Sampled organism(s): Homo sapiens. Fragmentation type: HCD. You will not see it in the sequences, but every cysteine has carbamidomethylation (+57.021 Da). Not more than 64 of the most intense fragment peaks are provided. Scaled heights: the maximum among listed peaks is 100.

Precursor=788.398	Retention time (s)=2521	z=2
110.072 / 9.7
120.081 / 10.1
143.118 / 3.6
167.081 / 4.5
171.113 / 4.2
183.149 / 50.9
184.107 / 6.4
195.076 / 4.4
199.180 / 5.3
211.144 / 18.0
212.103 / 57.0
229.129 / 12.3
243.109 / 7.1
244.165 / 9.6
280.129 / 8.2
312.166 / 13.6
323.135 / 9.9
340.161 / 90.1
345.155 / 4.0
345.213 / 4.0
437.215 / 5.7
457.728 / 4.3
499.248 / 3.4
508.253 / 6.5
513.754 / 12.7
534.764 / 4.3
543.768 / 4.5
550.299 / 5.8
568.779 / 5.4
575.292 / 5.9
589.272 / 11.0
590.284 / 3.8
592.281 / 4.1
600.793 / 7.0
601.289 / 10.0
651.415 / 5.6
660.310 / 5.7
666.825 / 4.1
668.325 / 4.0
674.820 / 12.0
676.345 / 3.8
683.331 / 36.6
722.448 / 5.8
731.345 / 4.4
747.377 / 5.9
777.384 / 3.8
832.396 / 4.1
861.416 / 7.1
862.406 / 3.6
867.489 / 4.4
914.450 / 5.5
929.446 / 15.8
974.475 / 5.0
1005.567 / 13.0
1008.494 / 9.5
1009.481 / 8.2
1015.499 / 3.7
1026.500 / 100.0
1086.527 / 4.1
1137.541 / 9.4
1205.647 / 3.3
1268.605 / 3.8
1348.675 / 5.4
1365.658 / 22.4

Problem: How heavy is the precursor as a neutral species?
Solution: The m/z less the proton mass (1.00728), all multiplied by 2, is 1574.781 Da.

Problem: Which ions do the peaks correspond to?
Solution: y2 +NF 280.129, y5 +HTA 589.272, y6 +A 660.310, y7 +A 731.345, y8 +T 832.396, y9 +P 929.446, y10 +P 1026.500, y10²⁺ 513.754, y12 +NQ 1268.605, y13 +P 1365.658, y13²⁺ 683.331, b2 +PI 211.144, b5 +PNQ 550.299, y10-H2O 1008.494, y10-NH3 1009.481, y11-NH3 1137.541, y11-H2O²⁺ 568.779, y13-NH3²⁺ 674.820, a2 183.149, int PN-CO 184.107, int PN 212.103, int NQ 243.109, int PNQ 340.161, int PNQP 437.215, int PPTAAH 575.292, immonium H 110.072, immonium F 120.081

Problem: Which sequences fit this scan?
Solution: PIPNQPPTAAHTANF
Match confidence: almost certain

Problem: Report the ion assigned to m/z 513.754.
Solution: m/z 513.754 is due to y10²⁺, that is, the last 10 residues (PPTAAHTANF), charge 2+.